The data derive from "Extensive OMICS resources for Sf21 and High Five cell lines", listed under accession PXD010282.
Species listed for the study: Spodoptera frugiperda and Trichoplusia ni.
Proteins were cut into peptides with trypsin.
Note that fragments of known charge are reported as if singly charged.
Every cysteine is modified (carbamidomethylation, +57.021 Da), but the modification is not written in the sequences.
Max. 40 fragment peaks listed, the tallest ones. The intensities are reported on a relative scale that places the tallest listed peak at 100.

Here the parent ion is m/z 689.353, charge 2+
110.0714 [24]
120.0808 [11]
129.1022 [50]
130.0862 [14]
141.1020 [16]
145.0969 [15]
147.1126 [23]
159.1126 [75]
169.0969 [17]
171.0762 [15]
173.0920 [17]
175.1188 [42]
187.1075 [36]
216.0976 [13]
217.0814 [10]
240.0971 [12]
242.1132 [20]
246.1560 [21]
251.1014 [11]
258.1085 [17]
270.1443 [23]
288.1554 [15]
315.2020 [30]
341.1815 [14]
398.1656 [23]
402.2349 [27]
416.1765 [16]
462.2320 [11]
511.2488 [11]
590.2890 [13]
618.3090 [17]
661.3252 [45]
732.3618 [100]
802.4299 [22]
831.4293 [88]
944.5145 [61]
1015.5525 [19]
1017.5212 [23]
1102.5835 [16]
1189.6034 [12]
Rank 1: SSTSALVAAQSEAR
Posterior probability: 98%
Elemental formula: C55H96N18O23
Matched intensity: 45%
Backbone bonds with an ion: 10 of 13
Neutral mass: 1376.691 Da
Order taken from the database: S1-T3, S11-E12
Matched peaks: 175.1188 y1 | 246.1560 y2 | 462.2320 y4 | 590.2890 y5 | 661.3252 y6 | 732.3618 y7 | 831.4293 y8 | 944.5145 y9 | 1015.5525 y10 | 1102.5835 y11 | 258.1085 b3-H2O | 416.1765 b5-H2O | 216.0976 QS internal | 217.0814 SE internal